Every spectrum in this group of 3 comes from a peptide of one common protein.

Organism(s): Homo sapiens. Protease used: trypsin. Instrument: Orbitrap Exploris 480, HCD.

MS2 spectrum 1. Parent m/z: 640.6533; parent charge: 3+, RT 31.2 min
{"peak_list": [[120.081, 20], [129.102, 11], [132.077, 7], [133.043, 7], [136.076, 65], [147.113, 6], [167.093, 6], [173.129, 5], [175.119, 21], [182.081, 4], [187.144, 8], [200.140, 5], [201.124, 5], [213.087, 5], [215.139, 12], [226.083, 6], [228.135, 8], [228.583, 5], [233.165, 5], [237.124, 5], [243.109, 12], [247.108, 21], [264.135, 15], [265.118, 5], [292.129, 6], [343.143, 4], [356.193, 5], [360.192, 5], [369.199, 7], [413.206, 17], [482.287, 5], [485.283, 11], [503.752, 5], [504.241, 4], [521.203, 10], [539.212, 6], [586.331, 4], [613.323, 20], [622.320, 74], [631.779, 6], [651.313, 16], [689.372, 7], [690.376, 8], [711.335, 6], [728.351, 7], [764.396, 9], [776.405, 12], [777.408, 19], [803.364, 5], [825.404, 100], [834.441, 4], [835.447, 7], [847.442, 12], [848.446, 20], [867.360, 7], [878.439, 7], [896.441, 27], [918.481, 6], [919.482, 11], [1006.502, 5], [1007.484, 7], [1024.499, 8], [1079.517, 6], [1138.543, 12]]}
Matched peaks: 175.12 y1, 369.20 y2, 482.29 y3, 613.32 y4, 728.35 y5, 825.40 y6, 413.21 y6++, 1138.54 y9, 292.13 b2, 503.75 y8-H2O++, 504.24 y8-NH3++, 539.21 b4-NH3, 651.31 b5-H2O, 764.40 b6-H2O, 878.44 b7-H2O, 1006.50 b8-H2O, 1007.48 b8-NH3, 264.14 a2, 187.14 internal-TL-CO, 200.14 internal-LN-CO, 213.09 internal-PD, 215.14 internal-TL, 228.14 internal-LN, 237.12 internal-YT-CO, 243.11 internal-NQ, 247.11 internal-YT-H2O, 265.12 internal-YT, 356.19 internal-LNQ, 136.08 imm. Y
Hits:
1. QYYTLLNQAPDMLH(+57.02)R	very likely, 90%

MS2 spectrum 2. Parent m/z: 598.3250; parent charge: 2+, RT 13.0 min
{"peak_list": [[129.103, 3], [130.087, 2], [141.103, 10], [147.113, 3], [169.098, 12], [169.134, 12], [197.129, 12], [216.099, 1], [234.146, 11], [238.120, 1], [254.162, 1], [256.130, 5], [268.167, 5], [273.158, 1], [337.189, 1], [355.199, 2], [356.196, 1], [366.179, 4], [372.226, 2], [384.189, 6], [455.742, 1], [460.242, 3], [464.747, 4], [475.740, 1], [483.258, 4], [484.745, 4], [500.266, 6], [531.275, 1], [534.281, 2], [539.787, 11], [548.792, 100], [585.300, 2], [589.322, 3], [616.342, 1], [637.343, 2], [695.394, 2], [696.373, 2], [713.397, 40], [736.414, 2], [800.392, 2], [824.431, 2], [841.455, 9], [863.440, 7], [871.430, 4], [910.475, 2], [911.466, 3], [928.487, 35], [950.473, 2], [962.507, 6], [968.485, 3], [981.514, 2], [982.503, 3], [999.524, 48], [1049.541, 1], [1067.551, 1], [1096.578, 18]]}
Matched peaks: 147.11 y1, 234.15 y2, 460.24 y4, 616.34 y5, 713.40 y6, 841.46 y7, 928.49 y8, 464.75 y8++, 999.52 y9, 500.27 y9++, 1096.58 y10, 548.79 y10++, 197.13 b2, 268.17 b3, 355.20 b4, 483.26 b5, 736.41 b7, 962.51 b9, 1049.54 b10, 129.10 y1-H2O, 130.09 y1-NH3, 696.37 y6-NH3, 824.43 y7-NH3, 910.48 y8-H2O, 911.47 y8-NH3, 455.74 y8-H2O++, 981.51 y9-H2O, 982.50 y9-NH3, 539.79 y10-H2O++, 337.19 b4-H2O, 169.13 a2, 589.32 prec-H2O++, 141.10 internal-PA-CO, 169.10 internal-PA, 216.10 internal-SQ, 238.12 internal-PAS-H2O, 254.16 internal-PR, 256.13 internal-PAS, 384.19 internal-PASQ, 637.34 internal-PASQPR
Hits:
1. VPASQPRPESK	near certain, 99%

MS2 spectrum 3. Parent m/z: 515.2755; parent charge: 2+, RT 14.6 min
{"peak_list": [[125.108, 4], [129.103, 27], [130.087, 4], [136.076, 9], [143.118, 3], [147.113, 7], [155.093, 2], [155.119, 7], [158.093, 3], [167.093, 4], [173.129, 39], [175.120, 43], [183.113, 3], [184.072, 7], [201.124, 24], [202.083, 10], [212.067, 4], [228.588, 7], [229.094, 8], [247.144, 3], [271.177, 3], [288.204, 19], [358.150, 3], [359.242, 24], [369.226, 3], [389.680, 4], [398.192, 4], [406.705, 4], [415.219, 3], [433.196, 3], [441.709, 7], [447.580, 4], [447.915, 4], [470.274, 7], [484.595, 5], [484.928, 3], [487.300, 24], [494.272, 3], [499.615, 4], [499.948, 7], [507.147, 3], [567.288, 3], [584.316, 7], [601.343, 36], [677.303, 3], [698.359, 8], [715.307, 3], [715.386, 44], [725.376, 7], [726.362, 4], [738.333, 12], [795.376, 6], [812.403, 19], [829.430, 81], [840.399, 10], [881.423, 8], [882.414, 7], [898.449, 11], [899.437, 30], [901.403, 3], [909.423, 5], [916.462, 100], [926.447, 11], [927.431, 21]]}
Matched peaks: 175.12 y1, 288.20 y2, 359.24 y3, 487.30 y4, 601.34 y5, 715.39 y6, 829.43 y7, 415.22 y7++, 916.46 y8, 201.12 b2, 158.09 y1-NH3, 271.18 y2-NH3, 470.27 y4-NH3, 584.32 y5-NH3, 698.36 y6-NH3, 812.40 y7-NH3, 406.71 y7-NH3++, 898.45 y8-H2O, 899.44 y8-NH3, 183.11 b2-H2O, 173.13 a2, 184.07 internal-SN-H2O, 202.08 internal-SN, 229.09 internal-NN
Hits:
1. LSNNNQALR	near certain, 99%

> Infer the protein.
Ras GTPase-activating protein-binding protein 1 (G3BP1, Q13283).

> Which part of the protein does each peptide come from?
QYYTLLNQAPDMLHR (18-32), LSNNNQALR (98-106), VPASQPRPESK (277-287).

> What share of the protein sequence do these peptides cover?
The peptides include 35 of the 466 residues of the protein (8%).